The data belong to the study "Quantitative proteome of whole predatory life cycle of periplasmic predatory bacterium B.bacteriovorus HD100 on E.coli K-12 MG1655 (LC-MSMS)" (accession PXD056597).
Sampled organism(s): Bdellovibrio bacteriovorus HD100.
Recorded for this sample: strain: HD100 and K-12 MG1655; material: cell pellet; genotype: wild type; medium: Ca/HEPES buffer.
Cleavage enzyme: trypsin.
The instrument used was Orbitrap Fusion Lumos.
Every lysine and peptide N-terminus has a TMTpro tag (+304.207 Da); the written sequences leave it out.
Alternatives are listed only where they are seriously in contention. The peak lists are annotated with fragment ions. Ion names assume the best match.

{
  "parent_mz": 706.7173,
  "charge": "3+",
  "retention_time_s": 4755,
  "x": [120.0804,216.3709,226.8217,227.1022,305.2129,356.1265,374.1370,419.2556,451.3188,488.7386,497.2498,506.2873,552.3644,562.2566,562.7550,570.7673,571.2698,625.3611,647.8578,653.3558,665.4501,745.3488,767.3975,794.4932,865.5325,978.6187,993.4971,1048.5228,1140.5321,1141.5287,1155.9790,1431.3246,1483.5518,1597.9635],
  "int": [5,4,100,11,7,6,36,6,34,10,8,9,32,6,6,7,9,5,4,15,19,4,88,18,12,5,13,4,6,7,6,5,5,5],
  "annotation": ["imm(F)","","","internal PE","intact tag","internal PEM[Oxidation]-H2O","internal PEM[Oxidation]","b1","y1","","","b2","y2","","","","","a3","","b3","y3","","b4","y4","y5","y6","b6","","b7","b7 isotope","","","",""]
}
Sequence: NSFNPEM[Oxidation]IAELTK, 99%
Modified residues: oxidation on M7 | Molecular formula: C81[13C]14H154N18[15N]4O29S | Precursor error: -1.1 ppm | Intensity explained: 64% | Cleavages seen: 11 of 12 | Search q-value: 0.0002 | Protein match: Enoyl-CoA hydratase/isomerase family protein (Bd3579, Q6MHG6) | Protein positions: 24-36 | Taxon: Bdellovibrio bacteriovorus | Residues whose order the peaks leave open: P5-E6